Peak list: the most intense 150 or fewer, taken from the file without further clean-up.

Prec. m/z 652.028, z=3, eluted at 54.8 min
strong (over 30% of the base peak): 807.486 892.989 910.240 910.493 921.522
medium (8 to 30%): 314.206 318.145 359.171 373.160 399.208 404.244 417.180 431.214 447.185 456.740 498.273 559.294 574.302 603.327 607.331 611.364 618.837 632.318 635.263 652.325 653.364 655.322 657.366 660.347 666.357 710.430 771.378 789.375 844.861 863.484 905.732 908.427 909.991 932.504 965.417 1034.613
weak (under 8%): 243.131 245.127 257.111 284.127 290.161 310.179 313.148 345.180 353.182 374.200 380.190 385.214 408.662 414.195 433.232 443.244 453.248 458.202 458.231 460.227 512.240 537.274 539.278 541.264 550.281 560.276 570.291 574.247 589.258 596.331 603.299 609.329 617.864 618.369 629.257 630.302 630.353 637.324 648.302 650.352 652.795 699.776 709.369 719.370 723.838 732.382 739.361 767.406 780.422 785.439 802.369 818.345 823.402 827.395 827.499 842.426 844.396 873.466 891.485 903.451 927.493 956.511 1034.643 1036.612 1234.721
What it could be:
* AASFTEISLLNPVLVHSR | 90%
Modifications: none | Explained intensity: 27% | Observed mass: 1953.062 Da | Order taken from the database: A1-I7, S8-L9, H16-R18
Annotation: 807.486 y7, 921.522 y8, 611.364 y5, 399.208 y3, 359.171 b4-H2O, 789.375 b8-H2O, 1034.613 y9, 314.206 internal ISL, 498.273 y4, 431.214 internal TEIS, 710.430 y6, 404.244 y7++, 617.864 y11++, 589.258 b6-H2O, 1234.721 y11, 245.127 y2-NH3, 618.369 y11++ isotope

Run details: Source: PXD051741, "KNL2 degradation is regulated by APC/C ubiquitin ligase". Sample organism: Arabidopsis thaliana. Recorded for this sample: extract: IgG bead affinity purification, in-gel tryptic digest. Digestion protease: trypsin. The instrument in this experiment was maXis.